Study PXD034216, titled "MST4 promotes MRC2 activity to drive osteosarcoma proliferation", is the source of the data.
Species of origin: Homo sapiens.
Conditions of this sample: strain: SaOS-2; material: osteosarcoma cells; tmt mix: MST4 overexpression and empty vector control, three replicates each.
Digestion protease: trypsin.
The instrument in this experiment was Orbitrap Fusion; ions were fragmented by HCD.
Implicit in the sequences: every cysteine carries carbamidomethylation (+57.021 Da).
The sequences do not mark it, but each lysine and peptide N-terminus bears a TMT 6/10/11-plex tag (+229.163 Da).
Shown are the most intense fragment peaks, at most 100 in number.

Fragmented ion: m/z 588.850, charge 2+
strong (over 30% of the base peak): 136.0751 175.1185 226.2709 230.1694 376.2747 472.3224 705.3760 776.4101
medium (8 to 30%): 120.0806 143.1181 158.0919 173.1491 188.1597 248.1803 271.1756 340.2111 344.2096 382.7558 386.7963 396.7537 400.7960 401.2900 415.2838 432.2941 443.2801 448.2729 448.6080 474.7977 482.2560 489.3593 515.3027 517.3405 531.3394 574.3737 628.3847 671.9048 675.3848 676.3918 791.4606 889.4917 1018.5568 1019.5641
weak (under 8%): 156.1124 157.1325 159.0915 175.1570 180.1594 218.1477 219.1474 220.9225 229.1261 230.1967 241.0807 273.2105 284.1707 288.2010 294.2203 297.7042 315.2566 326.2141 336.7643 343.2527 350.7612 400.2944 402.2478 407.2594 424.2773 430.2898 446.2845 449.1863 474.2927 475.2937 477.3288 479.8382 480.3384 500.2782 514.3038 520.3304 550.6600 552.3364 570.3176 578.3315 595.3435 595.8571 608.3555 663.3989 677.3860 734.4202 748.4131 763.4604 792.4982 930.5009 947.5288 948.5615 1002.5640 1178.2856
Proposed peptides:
1. NVFN(deam)ALIR	0.99
Elemental formula: C51[13C]4H90N13[15N]O14; Calculated monoisotopic mass: 1175.6865 Da; Explained intensity: 40%; Cleavages seen: 6 of 7; Protein's organism: Homo sapiens; Measured neutral mass: 1175.685 Da; Order not shown by the fragments: F3-N4
Fragment matches:
m/z 175.1185: y1+
m/z 288.2010: y2+
m/z 401.2900: y3+
m/z 472.3224: y4+
m/z 734.4202: y6+
m/z 344.2096: b1+
m/z 443.2801: b2+
m/z 705.3760: b4+
m/z 776.4101: b5+
m/z 889.4917: b6+
m/z 1002.5640: b7+
m/z 158.0919: y1-NH3+
m/z 271.1756: y2-NH3+
m/z 570.3176: y5-NH3+
m/z 415.2838: a2+
m/z 748.4131: a5+
m/z 120.0806: imm. F
m/z 230.1694: intact tag